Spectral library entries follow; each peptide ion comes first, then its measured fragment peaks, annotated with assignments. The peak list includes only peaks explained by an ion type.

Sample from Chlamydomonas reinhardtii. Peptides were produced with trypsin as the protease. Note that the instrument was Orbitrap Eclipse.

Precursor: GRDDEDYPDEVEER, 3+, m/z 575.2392
175.119 10 y_1
213.087 11 int. PD
304.161 10 y_2
342.130 10 int. PDE
344.631 5 b_6(2+)
426.163 7 b_7(2+)
428.196 8 y_7-H2O(2+)
433.204 14 y_3
437.201 77 y_7(2+)
444.184 5 b_4
516.202 4 int. RDDE
532.272 9 y_4
569.239 4 prec-H2O(3+)
661.315 18 y_5
688.253 100 b_6
776.341 39 y_6
823.321 7 a_7
851.316 69 b_7
855.383 7 y_7-H2O
873.394 65 y_7
Probability correct: 99%